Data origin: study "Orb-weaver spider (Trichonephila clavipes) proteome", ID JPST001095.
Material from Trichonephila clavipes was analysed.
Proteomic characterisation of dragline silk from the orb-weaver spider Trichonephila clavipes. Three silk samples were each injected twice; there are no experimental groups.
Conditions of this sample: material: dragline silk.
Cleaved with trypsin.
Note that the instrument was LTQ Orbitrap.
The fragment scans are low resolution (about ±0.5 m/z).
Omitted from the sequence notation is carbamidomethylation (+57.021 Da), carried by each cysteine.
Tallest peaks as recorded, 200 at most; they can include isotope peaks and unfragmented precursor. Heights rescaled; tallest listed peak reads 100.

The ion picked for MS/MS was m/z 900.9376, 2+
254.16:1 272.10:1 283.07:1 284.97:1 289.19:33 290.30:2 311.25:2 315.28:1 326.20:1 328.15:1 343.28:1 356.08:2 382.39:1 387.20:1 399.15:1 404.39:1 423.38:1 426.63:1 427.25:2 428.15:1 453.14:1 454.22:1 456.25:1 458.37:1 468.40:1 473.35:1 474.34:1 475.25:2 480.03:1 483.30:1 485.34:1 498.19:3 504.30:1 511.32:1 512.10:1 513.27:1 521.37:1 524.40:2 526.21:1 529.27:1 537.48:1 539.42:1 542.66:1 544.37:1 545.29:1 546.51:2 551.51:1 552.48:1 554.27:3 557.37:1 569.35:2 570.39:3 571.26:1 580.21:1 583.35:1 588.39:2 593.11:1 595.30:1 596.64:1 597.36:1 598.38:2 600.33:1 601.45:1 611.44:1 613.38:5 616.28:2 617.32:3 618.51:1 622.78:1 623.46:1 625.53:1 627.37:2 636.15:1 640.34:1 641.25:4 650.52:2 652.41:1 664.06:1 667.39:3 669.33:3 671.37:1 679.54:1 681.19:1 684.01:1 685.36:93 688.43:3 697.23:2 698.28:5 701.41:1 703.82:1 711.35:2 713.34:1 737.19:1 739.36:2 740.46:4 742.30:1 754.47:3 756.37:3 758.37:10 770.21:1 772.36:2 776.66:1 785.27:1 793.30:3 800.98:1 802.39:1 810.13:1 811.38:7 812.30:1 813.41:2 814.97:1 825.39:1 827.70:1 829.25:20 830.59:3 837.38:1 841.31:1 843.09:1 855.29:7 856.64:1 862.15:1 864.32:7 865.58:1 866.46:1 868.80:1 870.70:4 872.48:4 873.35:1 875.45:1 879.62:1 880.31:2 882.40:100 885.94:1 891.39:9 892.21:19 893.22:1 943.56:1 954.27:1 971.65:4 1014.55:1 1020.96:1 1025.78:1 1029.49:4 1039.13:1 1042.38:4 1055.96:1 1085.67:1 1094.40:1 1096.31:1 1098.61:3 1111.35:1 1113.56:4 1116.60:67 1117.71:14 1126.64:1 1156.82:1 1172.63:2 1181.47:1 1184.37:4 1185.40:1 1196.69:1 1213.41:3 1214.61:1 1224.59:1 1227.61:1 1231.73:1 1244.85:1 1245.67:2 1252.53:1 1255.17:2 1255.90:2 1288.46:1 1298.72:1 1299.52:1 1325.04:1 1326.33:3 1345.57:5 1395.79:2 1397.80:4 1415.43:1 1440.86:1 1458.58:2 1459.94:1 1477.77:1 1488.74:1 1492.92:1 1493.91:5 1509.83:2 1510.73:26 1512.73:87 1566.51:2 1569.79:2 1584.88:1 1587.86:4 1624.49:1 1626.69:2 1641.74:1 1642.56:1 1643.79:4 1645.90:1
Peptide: GRELGGDSGAAAAAAAADGGR [near certain]
Modifications: none
Calculated monoisotopic mass: 1799.8511 Da
Precursor mass error: +5.3 ppm
Backbone bonds with an ion: 11 of 20
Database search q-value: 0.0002
Protein match: Major ampullate spidroin 3B variant 2 (MaSp3B2, A0A8X7BMF5)
Protein's organism: Trichonephila clavipes
Residues the ladder does not order: G1-R2, E3-L4, G19-R21
What each peak is: [(289.19, "y3"), (570.39, "b6"), (571.26, "b6 M+1"), (617.32, "y7"), (618.51, "y7 M+1"), (667.39, "b7-18"), (685.36, "b7"), (688.43, "y8"), (754.47, "b8-18"), (772.36, "b8"), (811.38, "b9-18"), (812.30, "b9-18 M+1"), (829.25, "b9"), (882.40, "b10-18"), (892.21, "parent-18^2"), (1029.49, "y13"), (1042.38, "b12"), (1098.61, "y14-18"), (1113.56, "b13"), (1116.60, "y14"), (1117.71, "y14 M+1"), (1345.57, "y17"), (1397.80, "b17"), (1512.73, "b18"), (1587.86, "y19")]